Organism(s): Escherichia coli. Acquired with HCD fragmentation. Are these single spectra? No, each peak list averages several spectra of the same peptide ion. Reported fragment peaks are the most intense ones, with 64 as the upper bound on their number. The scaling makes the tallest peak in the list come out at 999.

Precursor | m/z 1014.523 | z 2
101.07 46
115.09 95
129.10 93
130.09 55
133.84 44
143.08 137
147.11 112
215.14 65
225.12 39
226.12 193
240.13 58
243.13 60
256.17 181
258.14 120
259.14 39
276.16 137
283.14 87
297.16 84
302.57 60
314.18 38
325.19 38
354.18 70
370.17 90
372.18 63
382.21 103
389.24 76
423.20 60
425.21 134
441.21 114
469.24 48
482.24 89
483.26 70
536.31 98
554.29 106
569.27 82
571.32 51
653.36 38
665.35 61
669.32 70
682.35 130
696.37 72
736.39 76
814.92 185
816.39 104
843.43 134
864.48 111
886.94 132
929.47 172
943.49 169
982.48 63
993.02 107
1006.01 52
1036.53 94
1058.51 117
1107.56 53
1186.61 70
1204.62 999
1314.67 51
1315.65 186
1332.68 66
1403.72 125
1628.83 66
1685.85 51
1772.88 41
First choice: [Carbamyl]-VLSGPQAQPAGDKAEFIEK
Conf.: 99%
PTMs: carbamylation on the N-terminus | Molecular formula: C89H142N24O30 | Calculated monoisotopic mass: 2027.0324 Da | Share of listed intensity explained: 77% | From protein: 6-phosphogluconate dehydrogenase, decarboxylating (gnd, P00350) | Residues: 302-320 | Organism: Escherichia coli | Residues whose order the peaks leave open: P5-Q6, G11-D12
Fragment matches:
101.07  imm Q
115.09  a1
129.10  y1-18
130.09  y1-17
143.08  b1
147.11  y1
215.14  internal IE-28
225.12  internal IE-18
226.12  internal PQ
243.13  internal IE
256.17  b2
258.14  y2-18
276.16  y2
283.14  internal GPQ
297.16  internal PQA
325.19  b3-18
354.18  internal GPQA
370.17  internal SGPQ
382.21  b4-18
389.24  y3
425.21  internal PQAQ
469.24  internal PAGDK
536.31  y4
665.35  y5
682.35  b14^2+
696.37  b7
736.39  y6
814.92  y15^2+
843.43  y16^2+
864.48  y7
886.94  y17^2+
943.49  y18^2+
1006.01  parent-17^2+
1036.53  y9
1107.56  y10
1186.61  y11-18
1204.62  y11
1314.67  y12-18
1315.65  y12-17
1332.68  y12
1403.72  y13
1628.83  y15
1685.85  y16
1772.88  y17